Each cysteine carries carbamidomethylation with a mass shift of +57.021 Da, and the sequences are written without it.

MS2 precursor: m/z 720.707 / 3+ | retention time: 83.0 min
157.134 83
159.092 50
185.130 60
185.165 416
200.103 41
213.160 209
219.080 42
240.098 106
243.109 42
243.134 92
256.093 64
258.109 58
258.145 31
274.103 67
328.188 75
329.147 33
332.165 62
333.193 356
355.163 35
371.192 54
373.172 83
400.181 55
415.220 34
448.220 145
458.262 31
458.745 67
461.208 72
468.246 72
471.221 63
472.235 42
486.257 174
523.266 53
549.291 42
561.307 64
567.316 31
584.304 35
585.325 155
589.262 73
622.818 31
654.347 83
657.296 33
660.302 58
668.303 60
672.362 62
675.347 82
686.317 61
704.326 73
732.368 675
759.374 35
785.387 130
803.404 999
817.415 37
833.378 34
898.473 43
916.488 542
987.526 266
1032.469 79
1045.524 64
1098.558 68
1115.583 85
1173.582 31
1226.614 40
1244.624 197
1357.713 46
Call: LVDSAVSMLEQAIAGNLDWK
Confidence in the match: 99%
Modifications: none
Formula: C95H154N24O31S
Calculated mass: 2159.0933 Da
Bonds covered: 17 of 19
Species: Photorhabdus laumondii
What each peak is:
157.134 83 internal AI-CO
159.092 50 imm(W)
185.130 60 internal AI
185.165 416 a2
200.103 41 internal QA
213.160 209 b2
219.080 42 internal SM
240.098 106 internal EQ-H2O
243.109 42 internal AGN
243.134 92 internal LE
256.093 64 internal DSA-H2O
258.109 58 internal EQ
258.145 31 internal SAV
274.103 67 internal DSA
328.188 75 b3
329.147 33 internal EQA
332.165 62 internal SML
333.193 356 y2
355.163 35 none
371.192 54 internal LEQ
373.172 83 internal VDSA
400.181 55 internal GNLD
415.220 34 b4
448.220 145 y3
458.262 31 a5
458.745 67 y8²⁺
461.208 72 internal SMLE
468.246 72 b5-H2O
471.221 63 none
472.235 42 none
486.257 174 b5
523.266 53 none
549.291 42 y10-H2O²⁺
561.307 64 y4
567.316 31 b6-H2O
584.304 35 none
585.325 155 b6
589.262 73 none
622.818 31 y11²⁺
654.347 83 b7-H2O
657.296 33 none
660.302 58 none
668.303 60 none
672.362 62 b7
675.347 82 y5
686.317 61 none
704.326 73 none
732.368 675 y6
759.374 35 none
785.387 130 b8-H2O
803.404 999 b8
817.415 37 none
833.378 34 none
898.473 43 b9-H2O
916.488 542 b9
987.526 266 y9
1032.469 79 none
1045.524 64 b10
1098.558 68 y10-NH3
1115.583 85 y10
1173.582 31 b11
1226.614 40 b12-H2O
1244.624 197 b12
1357.713 46 b13

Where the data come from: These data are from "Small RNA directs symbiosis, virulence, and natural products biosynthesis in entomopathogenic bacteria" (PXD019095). The sample comes from Photorhabdus laumondii. Protease: trypsin. Recorded on Q Exactive.